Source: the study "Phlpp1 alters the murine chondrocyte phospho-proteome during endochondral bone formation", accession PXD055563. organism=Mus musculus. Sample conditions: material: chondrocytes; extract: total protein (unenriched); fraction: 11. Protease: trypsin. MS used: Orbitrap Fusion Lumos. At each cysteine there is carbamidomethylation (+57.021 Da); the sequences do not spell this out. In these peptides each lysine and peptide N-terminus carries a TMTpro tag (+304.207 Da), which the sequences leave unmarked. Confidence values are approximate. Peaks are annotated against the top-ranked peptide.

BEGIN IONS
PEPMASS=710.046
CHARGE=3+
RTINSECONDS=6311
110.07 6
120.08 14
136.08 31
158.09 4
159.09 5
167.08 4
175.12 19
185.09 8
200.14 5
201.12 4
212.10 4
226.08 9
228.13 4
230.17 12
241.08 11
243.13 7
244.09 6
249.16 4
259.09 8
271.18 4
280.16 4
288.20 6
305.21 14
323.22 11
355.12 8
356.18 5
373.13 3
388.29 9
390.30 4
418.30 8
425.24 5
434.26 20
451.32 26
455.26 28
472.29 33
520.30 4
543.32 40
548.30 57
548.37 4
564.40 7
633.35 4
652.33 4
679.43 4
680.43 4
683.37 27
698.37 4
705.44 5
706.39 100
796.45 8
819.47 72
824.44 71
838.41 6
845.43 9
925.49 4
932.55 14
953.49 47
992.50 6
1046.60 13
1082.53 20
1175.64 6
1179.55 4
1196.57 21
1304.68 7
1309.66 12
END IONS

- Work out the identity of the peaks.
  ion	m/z
y1 +R	175.12
y2 +L	288.20
y4 +PS	472.29
y5 +A	543.32
y6 +Y	706.39
y7 +L	819.47
y8 +L	932.55
y9 +N	1046.60
y10 +E	1175.64
y11 +E	1304.68
b1 +E	434.26
b2 +N	548.30
b4 +YL	824.44
b5 +E	953.49
b6 +E	1082.53
b7 +N	1196.57
b8 +L	1309.66
y1-NH3	158.09
y2-NH3	271.18
y4-NH3	455.26
y4-NH3++	228.13
b7-NH3	1179.55
a2	520.30
a3	683.37
a4	796.45
a5	925.49
internal PS-H2O	167.08
internal PS	185.09
internal SL	201.12
internal EN-H2O	226.08
internal EE-H2O	241.08
internal LE	243.13
internal EN	244.09
internal EE	259.09
internal EEN-H2O	355.12
internal EEN	373.13
Imm-Y	136.08
cleaved tag	305.21

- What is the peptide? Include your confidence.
  ENYLEENLLYAPSLR [confident, 99%]

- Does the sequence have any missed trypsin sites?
  It has none.

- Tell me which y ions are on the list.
  y1, y2, y4, y5, y6, y7, y8, y9, y10 and y11.

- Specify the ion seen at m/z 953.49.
  You are looking at b5 at m/z 953.49, which corresponds to the first 5 residues (ENYLE), charge 1+.

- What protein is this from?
  ATP-dependent RNA helicase DHX30 (Dhx30, Q99PU8), residues 982 to 996; it is shared, with other genes numbering 1.